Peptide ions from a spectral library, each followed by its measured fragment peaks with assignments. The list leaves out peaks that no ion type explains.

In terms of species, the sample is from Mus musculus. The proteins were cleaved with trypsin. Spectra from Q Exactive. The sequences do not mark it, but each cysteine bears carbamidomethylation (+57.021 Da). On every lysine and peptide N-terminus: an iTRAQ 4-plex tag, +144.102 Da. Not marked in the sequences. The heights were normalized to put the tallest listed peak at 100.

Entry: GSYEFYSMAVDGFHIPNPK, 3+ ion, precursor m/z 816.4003
104.053 (4) "M immonium",
110.071 (43) "H immonium",
120.081 (18) "F immonium",
136.076 (16) "Y immonium",
145.109 (9) "tag ion",
171.113 (2) "internal AV",
183.149 (4) "internal IP-CO",
202.130 (2) "b1+",
211.144 (3) "internal IP",
212.103 (7) "internal PN",
223.155 (9) "internal HI-CO",
251.150 (5) "internal HI",
285.135 (3) "internal FH",
289.162 (5) "b2+",
290.116 (2) "internal SMA",
291.215 (23) "y1+",
342.156 (8) "internal GFH",
370.257 (3) "y2-H2O+",
388.267 (100) "y2+",
424.231 (8) "a3+",
452.226 (10) "b3+",
457.183 (4) "internal DGFH",
484.301 (2) "y3-H2O+",
485.284 (3) "y3-NH3+",
502.311 (8) "y3+",
553.275 (5) "a4+",
581.269 (30) "b4+",
582.337 (2) "y4-NH3+",
599.364 (43) "y4+",
700.343 (6) "a5+",
712.447 (6) "y5+",
728.338 (30) "b5+",
863.405 (5) "a6+",
891.400 (14) "b6+",
960.422 (20) "b7-H2O+",
978.432 (15) "b7+",
1091.464 (8) "b8-H2O+",
1109.472 (5) "b8+",
1180.511 (11) "b9+",
1279.575 (2) "b10+",
1451.624 (3) "b12+"
Confidence in the match: 99%

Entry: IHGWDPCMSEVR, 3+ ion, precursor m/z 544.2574
110.071 (47) "H immonium",
133.043 (20) "C(cam) immonium",
145.108 (48) "tag ion",
158.092 (19) "y1-NH3+",
159.092 (42) "W immonium",
175.119 (92) "y1+",
195.088 (14) "internal HG",
198.130 (16) "b2++",
230.096 (24) "internal PC-CO",
258.090 (26) "internal PC",
274.187 (67) "y2+",
319.680 (15) "b4++",
377.194 (80) "b5++",
395.253 (16) "b2+",
439.695 (24) "y7++",
452.274 (14) "b3+",
490.262 (57) "y4+",
496.194 (44) "internal HGWD",
621.302 (100) "y5+",
753.381 (71) "b5+",
781.332 (99) "y6+",
878.384 (100) "y7+"
Confidence in the match: 99%

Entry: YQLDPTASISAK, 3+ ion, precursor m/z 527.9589
136.076 (3) "Y immonium",
145.108 (15) "tag ion",
171.113 (6) "internal PT-CO",
173.128 (12) "internal SI-CO",
181.097 (10) "internal PT-H2O",
199.108 (3) "internal PT",
201.123 (3) "internal SI",
270.145 (2) "internal PTA",
291.215 (36) "y1+",
308.173 (7) "b1+",
362.252 (25) "y2+",
431.273 (3) "y3-H2O+",
436.231 (19) "b2+",
449.284 (77) "y3+",
521.321 (3) "a3+",
549.316 (17) "b3+",
562.369 (11) "y4+",
647.318 (2) "b4-NH3+",
649.401 (16) "y5+",
664.342 (100) "b4+",
720.439 (6) "y6+",
761.395 (2) "b5+",
844.432 (11) "b6-H2O+",
862.444 (4) "b6+",
933.482 (2) "b7+",
1002.502 (7) "b8-H2O+"
Confidence in the match: 90%